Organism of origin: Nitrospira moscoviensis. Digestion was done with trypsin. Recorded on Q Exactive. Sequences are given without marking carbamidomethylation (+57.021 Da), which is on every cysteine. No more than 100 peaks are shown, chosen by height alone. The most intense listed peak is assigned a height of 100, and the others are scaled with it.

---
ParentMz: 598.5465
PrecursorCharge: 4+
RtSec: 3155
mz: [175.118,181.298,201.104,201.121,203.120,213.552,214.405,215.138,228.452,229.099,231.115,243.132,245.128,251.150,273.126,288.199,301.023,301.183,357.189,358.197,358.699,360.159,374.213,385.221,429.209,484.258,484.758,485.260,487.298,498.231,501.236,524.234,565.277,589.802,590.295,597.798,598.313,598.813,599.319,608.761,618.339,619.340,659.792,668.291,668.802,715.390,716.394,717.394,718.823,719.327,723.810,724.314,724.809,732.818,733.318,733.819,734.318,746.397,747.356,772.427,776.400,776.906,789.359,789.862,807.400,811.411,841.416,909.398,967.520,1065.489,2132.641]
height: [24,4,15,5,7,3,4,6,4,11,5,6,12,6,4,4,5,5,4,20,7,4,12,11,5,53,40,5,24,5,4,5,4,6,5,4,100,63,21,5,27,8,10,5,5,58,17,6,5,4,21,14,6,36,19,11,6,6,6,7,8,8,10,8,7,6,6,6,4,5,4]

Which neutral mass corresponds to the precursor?
Neutral mass: 2390.157 Da; formula: (m/z − 1.00728) × 4.

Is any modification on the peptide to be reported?
None.

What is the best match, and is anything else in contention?
VMEQHHFHSTTELVPMLAQR
Estimated probability: 99%
Next best: n/a

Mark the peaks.
715.390 y(6) | 732.818 b(12)^2+ | 618.339 y(5) | 175.118 y(1) | 487.298 y(4) | 723.810 b(12)-18^2+ | 358.197 y(6)^2+ | 733.318 b(12)^2+ M+1 | 716.394 y(6) M+1 | 201.104 internal PM-28 | 724.314 b(12)-18^2+ M+1 | 374.213 y(3) | 229.099 internal PM | 733.819 b(12)^2+ M+2 | 789.359 b(13)^2+ | 789.862 b(13)^2+ M+1 | 619.340 y(5) M+1 | 358.699 y(6)^2+ M+1 | 203.120 a(2) | 243.132 internal EL | 717.394 y(6) M+2 | 909.398 b(7) | 215.138 internal EL-28 | 734.318 b(12)^2+ M+3 | 724.809 b(12)-18^2+ M+2 | 231.115 b(2) | 668.291 b(11)^2+ | 608.761 b(10)-18^2+ | 357.189 y(3)-17 | 360.159 b(3)

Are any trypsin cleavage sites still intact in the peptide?
Count: 0.

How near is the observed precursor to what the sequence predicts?
The theoretical m/z is 598.5479, which gives an error of -2.3 ppm.

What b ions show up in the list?
b2, b3, b7, b11, b12 and b13.

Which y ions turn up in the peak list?
y1, y3, y4, y5 and y6.